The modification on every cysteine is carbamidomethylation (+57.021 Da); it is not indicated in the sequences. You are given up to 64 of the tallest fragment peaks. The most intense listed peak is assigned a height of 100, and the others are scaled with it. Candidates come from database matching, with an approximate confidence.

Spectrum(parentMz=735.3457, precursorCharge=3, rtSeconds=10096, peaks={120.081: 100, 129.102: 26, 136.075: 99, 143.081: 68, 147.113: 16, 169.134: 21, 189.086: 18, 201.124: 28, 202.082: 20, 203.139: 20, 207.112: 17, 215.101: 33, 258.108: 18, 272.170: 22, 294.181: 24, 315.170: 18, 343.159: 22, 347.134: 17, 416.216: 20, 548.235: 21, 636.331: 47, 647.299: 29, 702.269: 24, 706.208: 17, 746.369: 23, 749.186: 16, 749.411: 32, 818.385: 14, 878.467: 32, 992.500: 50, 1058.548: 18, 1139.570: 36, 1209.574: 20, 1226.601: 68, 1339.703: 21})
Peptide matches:
- (carb)-VDTDGNGYISFNELNDLFK: 70%
- none of these: 30%
Measured neutral mass: 2203.015 Da
Fragment assignments:
147.113 → y1
294.181 → y2
636.331 → y5
749.411 → y6
878.467 → y7
992.500 → y8
1139.570 → y9
1226.601 → y10
1339.703 → y11
143.081 → b1
258.108 → b2
702.269 → b7
129.102 → y1-H2O
1209.574 → y10-NH3
201.124 → internal-IS
343.159 → internal-LND
120.081 → F immonium
136.075 → Y immonium

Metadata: Taxonomy: Homo sapiens. The sample: material: L-PRF conditioned medium; extract: conditioned medium, 3 kDa ultrafiltration. The proteins underwent trypsin digestion. Recorded with HCD fragmentation (instrument: LTQ Orbitrap Elite).